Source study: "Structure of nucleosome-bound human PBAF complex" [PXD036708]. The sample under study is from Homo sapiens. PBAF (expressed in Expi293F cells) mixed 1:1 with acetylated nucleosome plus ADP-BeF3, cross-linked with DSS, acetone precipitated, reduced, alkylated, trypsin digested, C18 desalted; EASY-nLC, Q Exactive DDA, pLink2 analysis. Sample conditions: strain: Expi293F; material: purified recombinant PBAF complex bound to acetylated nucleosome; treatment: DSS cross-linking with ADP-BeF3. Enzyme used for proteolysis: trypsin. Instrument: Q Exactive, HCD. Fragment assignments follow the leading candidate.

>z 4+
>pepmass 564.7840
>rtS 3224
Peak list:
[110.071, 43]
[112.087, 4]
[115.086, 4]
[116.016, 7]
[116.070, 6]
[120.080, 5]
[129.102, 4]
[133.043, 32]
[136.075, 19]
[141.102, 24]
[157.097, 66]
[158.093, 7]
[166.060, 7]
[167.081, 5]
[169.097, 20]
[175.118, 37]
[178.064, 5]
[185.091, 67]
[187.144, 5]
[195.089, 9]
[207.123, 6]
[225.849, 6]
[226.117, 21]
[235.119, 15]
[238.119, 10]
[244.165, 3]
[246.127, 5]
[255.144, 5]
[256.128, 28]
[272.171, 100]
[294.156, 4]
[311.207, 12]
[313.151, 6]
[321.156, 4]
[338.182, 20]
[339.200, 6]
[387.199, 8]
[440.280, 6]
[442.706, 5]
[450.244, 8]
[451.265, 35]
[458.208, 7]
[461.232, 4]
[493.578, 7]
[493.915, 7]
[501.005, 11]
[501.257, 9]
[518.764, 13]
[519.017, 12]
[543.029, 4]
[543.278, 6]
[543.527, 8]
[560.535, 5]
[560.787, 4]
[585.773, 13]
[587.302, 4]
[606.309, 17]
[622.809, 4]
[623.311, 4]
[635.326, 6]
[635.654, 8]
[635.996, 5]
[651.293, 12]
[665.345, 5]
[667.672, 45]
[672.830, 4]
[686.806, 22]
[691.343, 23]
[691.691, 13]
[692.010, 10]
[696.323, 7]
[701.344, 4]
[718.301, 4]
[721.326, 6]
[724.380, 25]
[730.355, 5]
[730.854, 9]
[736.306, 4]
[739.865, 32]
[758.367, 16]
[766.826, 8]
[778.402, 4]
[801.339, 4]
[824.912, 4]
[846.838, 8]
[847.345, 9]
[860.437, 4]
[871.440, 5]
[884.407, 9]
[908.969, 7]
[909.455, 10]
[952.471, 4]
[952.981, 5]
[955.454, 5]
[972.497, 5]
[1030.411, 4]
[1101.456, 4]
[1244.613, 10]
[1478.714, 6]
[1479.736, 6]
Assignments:
175.118	y1
450.244	y3
587.302	y4
294.156	y4^2
701.344	y5
758.367	y6
871.440	y7
972.497	y8
1244.613	y11
622.809	y11^2
691.343	y12^2
461.232	y12^3
1478.714	y13
739.865	y13^2
493.578	y13^3
824.912	y15^2
860.437	y16^2
908.969	y17^2
606.309	y17^3
952.471	y18^2
635.326	y18^3
667.672	y19^3
501.005	y19^4
518.764	y20^4
543.029	y21^4
185.091	b2
256.128	b3
778.402	b9
158.093	y1-17
730.854	y13-18^2
167.081	b2-18
238.119	b3-18
157.097	a2
560.535	p-17^4
141.102	int PA-28
169.097	int PA
195.089	int HG
207.123	int PH-28
226.117	int PAG
235.119	int PH
313.151	int SPAG
339.200	int PAGI
110.071	imm. H
112.087	imm. R-17
120.080	imm. F
493.915	y13^3 13C
501.257	y19^4 13C
519.017	y20^4 13C
543.278	y21^4 13C
543.527	y21^4 13C2
560.787	p-17^4 13C
623.311	y11^2 13C
952.981	y18^2 13C
Best match: SPAPSPAGIPHGSQTIGNHFQR [0.99]
Modifications: none
Precursor mass error: -5.6 ppm
Share of listed intensity explained: 58%
Cleavages seen: 17 of 21
From protein: AT-rich interactive domain-containing protein 2 (ARID2, Q68CP9)
Position in protein: 631-652
Taxon: Homo sapiens
Neutral mass: 2255.107 Da
Cleavage: one end was not made by the enzyme
Order not fixed by the main ion series: G8-I9, G12-Q14, F20-Q21